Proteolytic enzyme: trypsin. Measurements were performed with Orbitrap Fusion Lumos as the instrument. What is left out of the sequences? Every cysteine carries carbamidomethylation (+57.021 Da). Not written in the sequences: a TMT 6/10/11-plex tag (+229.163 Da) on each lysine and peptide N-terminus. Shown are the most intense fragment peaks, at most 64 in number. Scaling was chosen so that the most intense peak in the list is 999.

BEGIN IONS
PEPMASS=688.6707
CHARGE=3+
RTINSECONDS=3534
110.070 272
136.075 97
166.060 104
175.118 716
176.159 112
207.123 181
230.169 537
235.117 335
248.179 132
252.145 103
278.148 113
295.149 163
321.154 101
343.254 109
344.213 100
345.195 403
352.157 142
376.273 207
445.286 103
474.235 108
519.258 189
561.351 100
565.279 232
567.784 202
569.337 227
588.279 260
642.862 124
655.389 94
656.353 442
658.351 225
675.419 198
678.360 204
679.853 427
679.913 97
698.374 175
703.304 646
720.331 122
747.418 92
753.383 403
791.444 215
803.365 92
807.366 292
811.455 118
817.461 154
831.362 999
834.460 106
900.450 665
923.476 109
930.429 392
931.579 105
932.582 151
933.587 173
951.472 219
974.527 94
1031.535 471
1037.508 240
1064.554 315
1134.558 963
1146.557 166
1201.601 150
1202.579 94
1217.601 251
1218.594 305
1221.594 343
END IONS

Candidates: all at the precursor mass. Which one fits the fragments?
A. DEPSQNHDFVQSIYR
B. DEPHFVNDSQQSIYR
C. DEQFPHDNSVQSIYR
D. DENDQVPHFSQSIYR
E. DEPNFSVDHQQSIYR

DENDQVPHFSQSIYR, labeled D. Matches (b and y ions) = 4 for A, 4 for B, 5 for C, 14 for D and 4 for E.

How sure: 99%
Assigned peaks:
831.362	b5
1134.558	y9
175.118	y1
900.450	y7
703.304	b4
230.169	cleaved tag
345.195	b1
753.383	y6
930.429	b6
235.117	int PH
807.366	b12^2+
110.070	imm. H
588.279	b3
1037.508	y8
567.784	y9^2+
519.258	y8^2+
207.123	int PH-28
474.235	b2
321.154	y2-17
136.075	imm. Y
803.365	a5